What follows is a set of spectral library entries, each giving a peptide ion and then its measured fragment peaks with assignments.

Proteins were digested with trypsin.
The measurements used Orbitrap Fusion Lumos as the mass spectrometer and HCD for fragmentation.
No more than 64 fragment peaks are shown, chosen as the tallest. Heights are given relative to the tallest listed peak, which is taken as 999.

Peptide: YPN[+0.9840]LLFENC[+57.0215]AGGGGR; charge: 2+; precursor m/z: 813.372
98.0966;262
101.0710;134
110.0714;118
120.0809;421 "F immonium"
126.0914;421
128.1077;764
129.1023;277
130.0865;179
133.1158;152
134.1192;262
136.0758;830 "Y immonium"
144.1027;580
147.1129;210
152.1296;232
159.0918;143
169.1255;129
169.1339;110
171.1494;141
173.1286;112
173.4550;192
175.1189;358 "y1"
178.1292;128
185.0924;151
185.1650;255
197.1286;188
199.1441;180
201.1236;182
208.1470;129
213.0873;347
213.1600;160
214.1551;111
215.1393;166
216.0981;118
224.1696;111
229.1187;134
230.1138;257
233.1278;168 "a2"
242.1504;139
243.1343;216
305.1826;110
326.1717;532 "internal-PN[+0.9840]L"
355.0703;183
376.1512;568 "b3"
403.2053;131 "y5"
411.2613;143
439.2567;255 "internal-PN[+0.9840]LL"
441.2720;166
461.2404;264 "a4"
474.2440;122 "y6"
489.2352;256 "b4"
574.3227;183
634.2752;113 "y7"
731.8418;160 "y14^2"
748.3167;355 "y8"
788.4312;132
877.3599;460 "y9"
944.5183;345
1024.4282;999 "y10"
1072.5831;224
1073.6028;189
1075.6246;126
1124.5403;400
1137.5133;422 "y11"
1365.6257;143 "y13"
ID confidence: almost certain